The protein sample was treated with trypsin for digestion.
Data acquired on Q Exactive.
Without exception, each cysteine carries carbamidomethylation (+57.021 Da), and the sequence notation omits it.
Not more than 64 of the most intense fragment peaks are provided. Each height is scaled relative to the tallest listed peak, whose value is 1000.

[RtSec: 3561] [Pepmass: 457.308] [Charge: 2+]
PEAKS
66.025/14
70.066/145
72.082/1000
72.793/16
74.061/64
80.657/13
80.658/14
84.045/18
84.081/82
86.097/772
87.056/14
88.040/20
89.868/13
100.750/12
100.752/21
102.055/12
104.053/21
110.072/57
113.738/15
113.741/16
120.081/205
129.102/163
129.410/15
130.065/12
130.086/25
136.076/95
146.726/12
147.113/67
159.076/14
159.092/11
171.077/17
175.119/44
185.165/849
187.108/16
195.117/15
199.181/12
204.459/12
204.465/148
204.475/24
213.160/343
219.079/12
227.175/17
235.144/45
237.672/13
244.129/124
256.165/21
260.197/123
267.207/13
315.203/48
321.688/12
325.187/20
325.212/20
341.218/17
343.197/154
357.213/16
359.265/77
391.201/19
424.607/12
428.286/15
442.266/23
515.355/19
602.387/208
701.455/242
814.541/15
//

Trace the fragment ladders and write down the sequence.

The precursor is at m/z 457.308, its charge is 2+, and its neutral mass is 912.601 Da.

Start at 19.018 (water plus a proton) and follow the y series from the C-terminus:
y1 147.113: +128.095 = K
y2 260.197: +113.084 = L/I
y3 359.265: +99.068 = V
y 515.355: +156.090 = a gap that could be R, or G + V
y 602.387: +87.032 = S
y 701.455: +99.068 = V
y 814.541: +113.086 = L/I
Mass difference, last y ion to MH+: 99.07 = V

What the steps support is VLVS(156.090 Da)VLK; they leave the rest open. Each L may be isoleucine.

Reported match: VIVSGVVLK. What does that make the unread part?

- GV: calculated 156.090, observed 156.090
Peptide mass: 912.601 Da (calculated).

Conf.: near certain, 99%
Marked peaks: 147.113 y1 +K; 260.197 y2 +L; 359.265 y3 +V; 515.355 y5 +GV; 602.387 y6 +S; 701.455 y7 +V; 814.541 y8 +I; 213.160 b2 +VI; 129.102 y1-H2O; 130.086 y1-NH3; 185.165 a2; 187.108 internal VS; 244.129 internal VSG; 256.165 internal GVV; 343.197 internal VSGV; 357.213 internal IVSG; 72.082 imm V; 84.081 imm K-NH3; 86.097 imm L/I